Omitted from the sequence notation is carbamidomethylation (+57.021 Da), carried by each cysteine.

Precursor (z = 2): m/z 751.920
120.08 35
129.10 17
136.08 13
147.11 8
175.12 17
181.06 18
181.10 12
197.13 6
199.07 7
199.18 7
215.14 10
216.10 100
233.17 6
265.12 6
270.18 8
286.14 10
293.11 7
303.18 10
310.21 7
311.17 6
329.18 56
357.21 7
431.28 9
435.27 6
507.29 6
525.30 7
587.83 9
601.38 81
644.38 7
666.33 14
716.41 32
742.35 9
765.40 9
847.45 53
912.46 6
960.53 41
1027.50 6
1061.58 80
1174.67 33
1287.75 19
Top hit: SQLLTLMDGLKQR
Chance of being right: 0.99
Modified residues: none
Molecular formula: C64H115N19O20S
From protein: Transitional endoplasmic reticulum ATPase (VCP, P55072)
Location: 326-338
Observed mass: 1501.825 Da
Stretches of unproven order: S1-Q2, G9-L10
Peaks accounted for: 175.12 y1+ | 303.18 y2+ | 431.28 y3+ | 601.38 y5+ | 716.41 y6+ | 847.45 y7+ | 960.53 y8+ | 1061.58 y9+ | 1174.67 y10+ | 587.83 y10++ | 1287.75 y11+ | 644.38 y11++ | 216.10 b2+ | 329.18 b3+ | 199.07 b2-NH3+ | 311.17 b3-H2O+ | 525.30 b5-H2O+ | 197.13 int LT-H2O | 215.14 int LT | 286.14 int DGL

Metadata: Taxon: Homo sapiens. Fragmentation was done with HCD.